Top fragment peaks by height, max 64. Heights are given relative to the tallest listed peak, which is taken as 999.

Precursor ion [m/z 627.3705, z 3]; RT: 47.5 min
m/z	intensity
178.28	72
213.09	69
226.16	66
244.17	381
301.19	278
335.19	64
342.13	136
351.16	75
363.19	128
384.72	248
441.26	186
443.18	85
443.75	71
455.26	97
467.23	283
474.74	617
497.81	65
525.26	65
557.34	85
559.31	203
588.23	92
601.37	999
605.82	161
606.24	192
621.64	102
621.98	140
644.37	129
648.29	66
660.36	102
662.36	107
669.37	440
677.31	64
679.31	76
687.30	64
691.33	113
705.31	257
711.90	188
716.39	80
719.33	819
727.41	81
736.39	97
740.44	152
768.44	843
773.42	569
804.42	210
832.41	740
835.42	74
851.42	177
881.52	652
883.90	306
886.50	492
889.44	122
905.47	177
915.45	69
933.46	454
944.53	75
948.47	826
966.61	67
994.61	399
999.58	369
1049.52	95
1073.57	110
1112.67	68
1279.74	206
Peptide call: NNRLRNLLTVPVIMAR (prob. 60%)
Fragment matches: 768.44 (b6); 384.72 (b6^2); 881.52 (b7); 441.26 (b7^2); 994.61 (b8); 497.81 (b8^2); 740.44 (a6); 966.61 (a8)

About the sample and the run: Sample: Saccharomyces cerevisiae. Crosslinking mass spectrometry was used to check the 3D organisation of the phosphorylated MCM2-7 double hexamer bound to Sld3-Sld7, especially the flexible Sld3/7 regions, in support of cryo-EM models. A single BS3-crosslinked preparation was digested and fractionated by size exclusion chromatography, and each fraction was analysed by LC-MS/MS, with some fractions injected twice. Experimental condition: run type: fraction series; material: purified MCM2-7 double hexamer-Sld3/Sld7 protein complex; treatment: BS3 crosslinking; dose: 5 mM BS3; extract: tryptic peptides, size exclusion enriched crosslinked peptides; fraction: SEC fraction 9. Digestion enzyme: trypsin. The instrument used was Orbitrap Fusion Lumos.